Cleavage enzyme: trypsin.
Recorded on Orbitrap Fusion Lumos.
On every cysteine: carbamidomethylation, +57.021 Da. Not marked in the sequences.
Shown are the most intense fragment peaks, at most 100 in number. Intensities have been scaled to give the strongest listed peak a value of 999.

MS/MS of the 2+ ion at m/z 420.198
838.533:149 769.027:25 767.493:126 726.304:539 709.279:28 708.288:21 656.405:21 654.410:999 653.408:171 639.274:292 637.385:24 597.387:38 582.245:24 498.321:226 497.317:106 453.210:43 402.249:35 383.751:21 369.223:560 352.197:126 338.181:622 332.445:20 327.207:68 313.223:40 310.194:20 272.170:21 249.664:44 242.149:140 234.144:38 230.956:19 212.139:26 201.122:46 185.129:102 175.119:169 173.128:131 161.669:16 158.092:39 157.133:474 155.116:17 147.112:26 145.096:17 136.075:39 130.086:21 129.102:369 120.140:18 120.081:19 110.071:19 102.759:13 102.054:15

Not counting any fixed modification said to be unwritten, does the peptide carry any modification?
No, none.

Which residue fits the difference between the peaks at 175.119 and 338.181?
The spacing of 163.062 matches tyrosine (Y), whose residue mass is 163.063.

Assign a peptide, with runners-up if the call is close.
  LSGEDYR, probability 99%

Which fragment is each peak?
immonium E = 102.054, immonium Y = 136.075, y1-NH3 = 158.092, a2 = 173.128, y1 = 175.119, b2 = 201.122, y2 = 338.181, y3 = 453.210, y4 = 582.245, y5 = 639.274, y6-H2O = 708.288, y6-NH3 = 709.279, y6 = 726.304

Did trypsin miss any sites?
Count: 0.

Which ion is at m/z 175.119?
For m/z 175.119, the assignment is y1: the last residue (R), charge 1+.

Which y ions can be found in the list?
y1, y2, y3, y4, y5 and y6.

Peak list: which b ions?
b2.